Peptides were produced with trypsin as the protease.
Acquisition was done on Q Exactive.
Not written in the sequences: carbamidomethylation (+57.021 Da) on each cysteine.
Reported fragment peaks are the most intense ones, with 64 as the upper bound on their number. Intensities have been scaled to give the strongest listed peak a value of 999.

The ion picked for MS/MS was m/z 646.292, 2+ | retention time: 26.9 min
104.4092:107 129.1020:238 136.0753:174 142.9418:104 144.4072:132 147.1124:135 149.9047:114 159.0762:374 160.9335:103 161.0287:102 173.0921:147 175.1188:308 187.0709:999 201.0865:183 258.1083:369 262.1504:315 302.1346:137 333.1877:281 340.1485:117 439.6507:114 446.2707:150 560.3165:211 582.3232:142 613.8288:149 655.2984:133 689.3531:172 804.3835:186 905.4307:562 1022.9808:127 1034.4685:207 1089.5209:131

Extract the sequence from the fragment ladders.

A neutral mass of 1290.569 Da follows from the precursor at m/z 646.292 with charge 2+.

y-ion ladder, read starting at the C-terminus, from H2O plus a proton (19.018):
y1 175.1188: +156.1010 = R
y2 262.1504: +87.0316 = S
y3 333.1877: +71.0373 = A
y4 446.2707: +113.0830 = L/I
y5 560.3165: +114.0458 = N
y6 689.3531: +129.0366 = E
y7 804.3835: +115.0304 = D
y8 905.4307: +101.0472 = T
y9 1034.4685: +129.0378 = E
End of the y ladder to MH+: 257.11 = maybe A + W, or E + Q; order not shown

b series, N-terminal residue first, counted from a proton (1.007):
b(n) 187.0709: +186.0636 = maybe W, or A + D, or E + G; order not shown
b(n) 258.1083: +71.0374 = A

That gives [gap 186.0636]AETDENLASR; these steps do not settle the rest. L is written for L/I.

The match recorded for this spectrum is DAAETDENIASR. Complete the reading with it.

DA accounts for the 186.0636 gap (calc. 186.064).
Its calculated mass is 1290.569 Da, and the precursor gives 1290.569.

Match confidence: 99%
Peaks accounted for: 187.0709 b2 | 905.4307 y8 | 159.0762 a2 | 258.1083 b3 | 262.1504 y2 | 175.1188 y1 | 333.1877 y3 | 560.3165 y5 | 1034.4685 y9 | 804.3835 y7 | 201.0865 int(AE) | 689.3531 y6 | 446.2707 y4 | 173.0921 int(AE-CO) | 302.1346 int(AET)